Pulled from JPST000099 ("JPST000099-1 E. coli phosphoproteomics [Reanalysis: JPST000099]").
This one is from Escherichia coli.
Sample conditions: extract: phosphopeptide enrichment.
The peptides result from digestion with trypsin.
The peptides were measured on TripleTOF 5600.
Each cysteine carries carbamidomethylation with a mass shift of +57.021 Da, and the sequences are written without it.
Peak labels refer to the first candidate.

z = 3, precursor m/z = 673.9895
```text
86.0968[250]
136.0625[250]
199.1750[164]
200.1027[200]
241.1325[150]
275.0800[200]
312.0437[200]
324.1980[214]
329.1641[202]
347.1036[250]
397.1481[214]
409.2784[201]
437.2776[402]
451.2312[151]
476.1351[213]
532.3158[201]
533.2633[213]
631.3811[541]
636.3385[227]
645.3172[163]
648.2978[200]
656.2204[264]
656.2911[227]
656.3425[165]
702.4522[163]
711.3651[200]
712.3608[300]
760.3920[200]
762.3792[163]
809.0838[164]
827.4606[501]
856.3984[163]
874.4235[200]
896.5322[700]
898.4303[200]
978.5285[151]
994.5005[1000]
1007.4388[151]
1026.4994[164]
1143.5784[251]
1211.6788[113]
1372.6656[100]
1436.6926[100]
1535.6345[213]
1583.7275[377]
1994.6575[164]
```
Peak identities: 532.3158 is y5, 631.3811 is y6 +V, 994.5005 is y9 +PS[+79.9663]V, 898.4303 is y16^2, 324.1980 is b3 +[-17.0265]-QIV, 437.2776 is b4 +L, 711.3651 is b6 +NC, 896.5322 is y9-98, 347.1036 is internal CGE, 86.0968 is imm L/I
Rank 1: [-17.0265]-QIVLNCGEEPS[+79.9663]VVANTVK 90%
Formula: C83H139N22O32PS
Calculated mass: 2018.9384 Da
Share of listed intensity explained: 35%
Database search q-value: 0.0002
Organism: Escherichia coli
Residues the ladder does not order: Q1-I2, N5-C6, G7-E9, P10-V12, A14-K18